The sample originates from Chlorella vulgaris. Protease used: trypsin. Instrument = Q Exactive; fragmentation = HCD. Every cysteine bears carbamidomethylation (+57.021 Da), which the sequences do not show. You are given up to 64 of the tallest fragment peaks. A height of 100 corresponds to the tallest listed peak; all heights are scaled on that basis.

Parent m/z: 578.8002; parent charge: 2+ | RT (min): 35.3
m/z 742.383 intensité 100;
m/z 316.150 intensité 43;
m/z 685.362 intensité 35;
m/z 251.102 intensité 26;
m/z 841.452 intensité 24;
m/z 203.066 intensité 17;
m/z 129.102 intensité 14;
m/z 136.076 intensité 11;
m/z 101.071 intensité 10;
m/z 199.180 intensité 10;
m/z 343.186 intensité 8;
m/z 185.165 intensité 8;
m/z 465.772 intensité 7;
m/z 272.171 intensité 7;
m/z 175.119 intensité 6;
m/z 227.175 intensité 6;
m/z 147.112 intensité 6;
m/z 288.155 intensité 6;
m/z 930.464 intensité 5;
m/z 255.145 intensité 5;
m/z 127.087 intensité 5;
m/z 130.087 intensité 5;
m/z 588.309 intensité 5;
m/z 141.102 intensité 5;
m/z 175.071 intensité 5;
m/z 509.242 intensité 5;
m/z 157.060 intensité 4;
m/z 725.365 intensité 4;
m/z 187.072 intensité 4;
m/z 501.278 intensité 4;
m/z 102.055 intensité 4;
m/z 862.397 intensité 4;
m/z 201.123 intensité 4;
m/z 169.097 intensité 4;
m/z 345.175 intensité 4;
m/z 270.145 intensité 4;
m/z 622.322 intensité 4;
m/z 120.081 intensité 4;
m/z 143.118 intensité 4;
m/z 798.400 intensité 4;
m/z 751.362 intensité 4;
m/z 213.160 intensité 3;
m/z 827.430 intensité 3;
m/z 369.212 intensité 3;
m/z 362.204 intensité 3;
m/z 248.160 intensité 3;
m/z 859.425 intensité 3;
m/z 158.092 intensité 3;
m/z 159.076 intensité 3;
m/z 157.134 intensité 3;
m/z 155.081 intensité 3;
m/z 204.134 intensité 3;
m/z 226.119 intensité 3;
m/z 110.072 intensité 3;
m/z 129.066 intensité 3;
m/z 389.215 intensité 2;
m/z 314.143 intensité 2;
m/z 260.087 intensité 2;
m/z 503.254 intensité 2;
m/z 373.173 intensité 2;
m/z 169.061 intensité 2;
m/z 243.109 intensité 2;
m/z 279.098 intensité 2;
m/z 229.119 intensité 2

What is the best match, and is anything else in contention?
SDLVGPSTQPR 0.99

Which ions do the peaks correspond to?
{"101.071": "imm. Q", "127.087": "internal GP-CO", "155.081": "internal GP", "158.092": "y1-NH3", "175.071": "a2", "175.119": "y1", "185.165": "internal LV-CO", "201.123": "internal DL-CO", "203.066": "b2", "213.160": "internal LV", "226.119": "internal QP", "229.119": "internal DL", "255.145": "y2-NH3", "272.171": "y2", "288.155": "a3", "316.150": "b3", "343.186": "y6(2+)", "501.278": "y4", "588.309": "y5", "685.362": "y6", "742.383": "y7", "841.452": "y8"}
Apparently also in the isolation window: DYQELM(ox)NTK/2 at m/z 579.26, with y1 147.112, y2 248.160, b2 279.098, y3 362.204, y4 509.242, y5 622.322, y6 751.362